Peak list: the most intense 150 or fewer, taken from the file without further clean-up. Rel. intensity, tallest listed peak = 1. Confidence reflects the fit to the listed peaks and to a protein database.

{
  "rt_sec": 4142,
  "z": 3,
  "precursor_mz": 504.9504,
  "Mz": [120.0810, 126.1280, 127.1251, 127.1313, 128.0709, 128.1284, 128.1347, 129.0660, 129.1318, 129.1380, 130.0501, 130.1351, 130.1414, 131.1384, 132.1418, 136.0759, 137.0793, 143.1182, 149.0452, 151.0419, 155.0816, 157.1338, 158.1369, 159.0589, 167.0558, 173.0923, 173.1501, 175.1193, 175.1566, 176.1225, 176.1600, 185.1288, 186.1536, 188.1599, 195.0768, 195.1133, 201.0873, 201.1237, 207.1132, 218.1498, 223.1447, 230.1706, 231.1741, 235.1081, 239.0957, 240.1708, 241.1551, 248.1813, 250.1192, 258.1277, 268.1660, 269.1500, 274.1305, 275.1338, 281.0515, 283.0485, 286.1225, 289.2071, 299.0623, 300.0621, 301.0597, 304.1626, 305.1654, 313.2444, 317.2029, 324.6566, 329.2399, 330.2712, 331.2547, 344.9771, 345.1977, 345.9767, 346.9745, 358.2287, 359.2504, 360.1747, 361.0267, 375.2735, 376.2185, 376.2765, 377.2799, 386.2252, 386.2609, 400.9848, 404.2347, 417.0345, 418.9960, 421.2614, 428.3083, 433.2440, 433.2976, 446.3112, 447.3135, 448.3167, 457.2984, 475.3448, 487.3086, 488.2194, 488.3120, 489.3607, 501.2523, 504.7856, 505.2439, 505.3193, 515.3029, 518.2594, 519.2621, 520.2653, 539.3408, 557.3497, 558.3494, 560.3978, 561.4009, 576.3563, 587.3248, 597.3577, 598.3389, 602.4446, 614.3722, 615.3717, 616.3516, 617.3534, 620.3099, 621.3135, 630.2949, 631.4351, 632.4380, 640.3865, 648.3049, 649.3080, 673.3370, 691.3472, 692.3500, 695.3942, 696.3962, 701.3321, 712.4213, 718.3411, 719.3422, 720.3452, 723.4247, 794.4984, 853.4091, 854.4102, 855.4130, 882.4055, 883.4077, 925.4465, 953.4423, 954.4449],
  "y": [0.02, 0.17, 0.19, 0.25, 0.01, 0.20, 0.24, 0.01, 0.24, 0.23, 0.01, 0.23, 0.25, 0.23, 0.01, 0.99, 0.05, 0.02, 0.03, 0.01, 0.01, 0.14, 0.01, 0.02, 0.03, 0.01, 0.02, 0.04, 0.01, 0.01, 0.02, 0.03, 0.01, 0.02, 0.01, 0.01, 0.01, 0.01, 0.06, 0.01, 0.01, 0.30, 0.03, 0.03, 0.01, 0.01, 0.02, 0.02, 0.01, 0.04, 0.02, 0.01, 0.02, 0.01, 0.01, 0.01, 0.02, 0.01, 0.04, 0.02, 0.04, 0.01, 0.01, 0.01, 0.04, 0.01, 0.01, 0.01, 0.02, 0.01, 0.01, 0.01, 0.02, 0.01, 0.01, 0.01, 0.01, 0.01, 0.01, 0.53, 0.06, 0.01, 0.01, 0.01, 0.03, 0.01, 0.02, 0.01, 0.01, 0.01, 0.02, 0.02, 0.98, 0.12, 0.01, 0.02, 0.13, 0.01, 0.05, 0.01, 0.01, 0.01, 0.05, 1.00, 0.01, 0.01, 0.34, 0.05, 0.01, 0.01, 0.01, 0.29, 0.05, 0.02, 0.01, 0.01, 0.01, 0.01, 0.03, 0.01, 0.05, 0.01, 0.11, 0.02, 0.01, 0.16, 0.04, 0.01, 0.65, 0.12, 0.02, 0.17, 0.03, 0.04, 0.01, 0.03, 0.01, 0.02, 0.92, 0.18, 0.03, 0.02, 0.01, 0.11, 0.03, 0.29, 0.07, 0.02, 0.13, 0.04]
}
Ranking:
#1 [+229.1629]-SSDEAYAIAK[+229.1629] 99%
Mods: a TMT 6/10/11-plex tag on the N-terminus and a TMT 6/10/11-plex tag on K10 | Chemical formula: C61[13C]8H111N13[15N]2O22 | Calculated monoisotopic mass: 1511.8237 Da | Explained intensity: 79% | Cleavages seen: 9 of 9 | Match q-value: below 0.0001 | Protein's organism: Mus musculus | Neutral mass: 1511.829 Da | Order taken from the database: none
Fragment matches:
126.1280	tag reporter
127.1251	tag reporter
127.1313	tag reporter
128.1284	tag reporter
128.1347	tag reporter
129.1318	tag reporter
129.1380	tag reporter
130.1351	tag reporter
130.1414	tag reporter
131.1384	tag reporter
132.1418	tag reporter isotope
136.0759	imm Y
137.0793	imm Y isotope
157.1338	int AI-CO
158.1369	int AI-CO isotope
173.0923	int EA-CO
185.1288	int AI
201.0873	int EA
207.1132	int AY-CO
230.1706	tag ion
231.1741	tag ion isotope
235.1081	int AY
289.2071	a(1)
317.2029	b(1)
359.2504	y(1)-NH3
376.2765	y(1)
377.2799	y(1) isotope
386.2252	b(2)-H2O
404.2347	b(2)
447.3135	y(2)
448.3167	y(2) isotope
501.2523	b(3)-H2O
519.2621	b(3)
520.2653	b(3) isotope
560.3978	y(3)
561.4009	y(3) isotope
620.3099	a(4)
621.3135	a(4) isotope
630.2949	b(4)-H2O
631.4351	y(4)
632.4380	y(4) isotope
648.3049	b(4)
649.3080	b(4) isotope
691.3472	a(5)
692.3500	a(5) isotope
701.3321	b(5)-H2O
719.3422	b(5)
720.3452	b(5) isotope
794.4984	y(5)
854.4102	a(6)
855.4130	a(6) isotope
882.4055	b(6)
883.4077	b(6) isotope
925.4465	a(7)
953.4423	b(7)
954.4449	b(7) isotope

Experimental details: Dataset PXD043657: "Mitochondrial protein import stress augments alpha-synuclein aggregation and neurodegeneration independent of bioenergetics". The sample was obtained from Mus musculus. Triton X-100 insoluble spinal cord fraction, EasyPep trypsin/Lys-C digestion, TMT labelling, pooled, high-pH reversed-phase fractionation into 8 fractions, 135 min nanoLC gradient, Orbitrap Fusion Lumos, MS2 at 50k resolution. Experimental condition: material: spinal cord, Triton X-100 insoluble fraction; extract: 0.5% Triton X-100 insoluble fraction. The digest was prepared with trypsin. The data come from Orbitrap Fusion Lumos.